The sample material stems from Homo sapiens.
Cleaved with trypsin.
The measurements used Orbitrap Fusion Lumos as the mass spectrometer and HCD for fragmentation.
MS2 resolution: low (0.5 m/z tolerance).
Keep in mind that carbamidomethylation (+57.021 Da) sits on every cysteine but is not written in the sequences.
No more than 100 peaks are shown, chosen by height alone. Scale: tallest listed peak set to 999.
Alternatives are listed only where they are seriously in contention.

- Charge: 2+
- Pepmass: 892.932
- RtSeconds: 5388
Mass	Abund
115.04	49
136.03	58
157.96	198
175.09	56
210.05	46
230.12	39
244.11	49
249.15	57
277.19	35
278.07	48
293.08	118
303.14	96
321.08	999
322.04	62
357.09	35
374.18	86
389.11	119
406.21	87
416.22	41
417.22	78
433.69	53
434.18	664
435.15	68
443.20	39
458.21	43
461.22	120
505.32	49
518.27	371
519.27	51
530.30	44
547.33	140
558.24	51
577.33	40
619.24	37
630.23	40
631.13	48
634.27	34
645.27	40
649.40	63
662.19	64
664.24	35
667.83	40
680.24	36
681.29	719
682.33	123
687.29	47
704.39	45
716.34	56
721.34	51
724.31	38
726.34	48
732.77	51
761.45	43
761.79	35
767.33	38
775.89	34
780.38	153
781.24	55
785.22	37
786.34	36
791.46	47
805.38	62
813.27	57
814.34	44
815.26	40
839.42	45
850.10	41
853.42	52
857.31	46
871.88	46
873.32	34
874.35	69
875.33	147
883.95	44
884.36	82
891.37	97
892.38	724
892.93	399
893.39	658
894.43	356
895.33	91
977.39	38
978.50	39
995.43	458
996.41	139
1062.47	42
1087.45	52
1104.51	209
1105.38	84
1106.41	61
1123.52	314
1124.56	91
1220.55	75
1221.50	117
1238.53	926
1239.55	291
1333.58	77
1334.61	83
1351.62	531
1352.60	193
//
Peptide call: [Carbamyl]-NYILDQTNVYGSAQR (confidence 80%)
Matched peaks: imm. Y (136.03), b1 (157.96), y1 (175.09), a2 (293.08), y2 (303.14), b2 (321.08), y3-NH3 (357.09), y3 (374.18), a3 (406.21), b3-H2O (416.22), b3-NH3 (417.22), b3 (434.18), b3 isotope (435.15), y4-H2O (443.20), y4 (461.22), y5 (518.27), b4-NH3 (530.30), b4 (547.33), a5 (634.27), b5-NH3 (645.27), b5 (662.19), y6-NH3 (664.24), y6 (681.29), y6 isotope (682.33), y7 (780.38), y7 isotope (781.24), b7-H2O (873.32), b7-NH3 (874.35), y9-NH3 (978.50), y9 (995.43), y9 isotope (996.41), b9-NH3 (1087.45), b9 (1104.51), b9 isotope (1105.38), y10 (1123.52), y10 isotope (1124.56), y11-H2O (1220.55), y11-NH3 (1221.50), y11 (1238.53), y11 isotope (1239.55), y12-H2O (1333.58), y12-NH3 (1334.61), y12 (1351.62), y12 isotope (1352.60)